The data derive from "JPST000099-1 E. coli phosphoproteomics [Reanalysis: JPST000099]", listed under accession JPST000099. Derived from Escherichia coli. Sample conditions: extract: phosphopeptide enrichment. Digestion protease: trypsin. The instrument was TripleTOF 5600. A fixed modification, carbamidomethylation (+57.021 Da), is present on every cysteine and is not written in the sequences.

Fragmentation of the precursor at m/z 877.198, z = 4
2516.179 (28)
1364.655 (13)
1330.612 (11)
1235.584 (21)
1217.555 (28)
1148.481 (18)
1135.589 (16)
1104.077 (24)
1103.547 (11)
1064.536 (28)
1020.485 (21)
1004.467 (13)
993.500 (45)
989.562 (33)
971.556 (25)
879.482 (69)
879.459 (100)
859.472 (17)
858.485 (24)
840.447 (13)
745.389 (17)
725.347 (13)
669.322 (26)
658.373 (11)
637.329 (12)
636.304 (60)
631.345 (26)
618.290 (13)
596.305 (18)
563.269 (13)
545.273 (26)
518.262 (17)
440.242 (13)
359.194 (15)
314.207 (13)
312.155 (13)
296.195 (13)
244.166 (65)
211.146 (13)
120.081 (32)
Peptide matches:
1. LAGTGYLSILPVDQGVEHSAGASFAANPLYFDPK (confidence 0.90)
Modifications: none; Elemental formula: C161H241N39O49; Theoretical neutral mass: 3504.7565 Da; Intensity explained: 61%; Organism: Escherichia coli
Marked peaks: 120.081 is immonium F; 211.146 is LP internal; 244.166 is y2; 296.195 is LSI-H2O internal; 312.155 is PVD internal; 314.207 is LSI internal; 359.194 is y3; 440.242 is y7++; 545.273 is b6-H2O; 596.305 is PVDQGV internal; 636.304 is PLYFD internal; 669.322 is y5; 745.389 is b8-H2O; 858.485 is b9-H2O; 879.459 is y7; 971.556 is b10-H2O; 989.562 is b10; 993.500 is y8; 1064.536 is y9; 1103.547 is y21++; 1135.589 is y10